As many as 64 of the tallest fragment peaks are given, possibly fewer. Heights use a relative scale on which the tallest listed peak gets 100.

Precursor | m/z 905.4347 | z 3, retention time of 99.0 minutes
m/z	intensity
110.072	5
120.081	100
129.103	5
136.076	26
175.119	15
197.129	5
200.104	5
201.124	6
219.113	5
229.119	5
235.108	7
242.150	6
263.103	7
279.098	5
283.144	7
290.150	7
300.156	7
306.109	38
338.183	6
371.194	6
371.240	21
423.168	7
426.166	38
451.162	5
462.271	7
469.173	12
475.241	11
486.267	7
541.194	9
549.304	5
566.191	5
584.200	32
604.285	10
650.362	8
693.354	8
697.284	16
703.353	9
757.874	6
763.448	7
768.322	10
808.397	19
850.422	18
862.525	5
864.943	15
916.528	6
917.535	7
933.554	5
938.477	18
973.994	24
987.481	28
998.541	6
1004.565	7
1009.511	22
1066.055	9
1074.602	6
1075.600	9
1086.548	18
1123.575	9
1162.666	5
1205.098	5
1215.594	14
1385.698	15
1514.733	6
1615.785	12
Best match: [+43.0058]-DFYDLAAFITEGLEVHFVEHYR
Est. probability: 0.99
Not ruled out: -
Mods: carbamylation on the N-terminus | Elemental formula: C127H176N30O37 | Monoisotopic mass: 2713.2813 Da | Backbone bonds with an ion: 19 of 21 | Species: Homo sapiens
Peak labels:
  175.119 y1+
  338.183 y2+
  475.241 y3+
  604.285 y4+
  703.353 y5+
  850.422 y6+
  987.481 y7+
  1086.548 y8+
  1215.594 y9+
  1385.698 y11+
  693.354 y11++
  1514.733 y12+
  757.874 y12++
  1615.785 y13+
  808.397 y13++
  864.943 y14++
  938.477 y15++
  973.994 y16++
  1009.511 y17++
  1066.055 y18++
  1123.575 y19++
  1205.098 y20++
  306.109 b2+
  469.173 b3+
  584.200 b4+
  697.284 b5+
  768.322 b6+
  451.162 b3-H2O+
  566.191 b4-H2O+
  201.124 DL-CO internal
  219.113 AF internal
  229.119 DL internal
  279.098 YD internal
  290.150 AAF internal
  300.156 DLA internal
  371.194 DLAA internal
  426.166 FYD internal
  110.072 imm(H)
  120.081 imm(F)
  136.076 imm(Y)

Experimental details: The biological material was derived from Homo sapiens. The sample: material: saliva; clinical group: healthy; fraction: 1. The enzyme used for digestion was trypsin. Peptides were fragmented with HCD.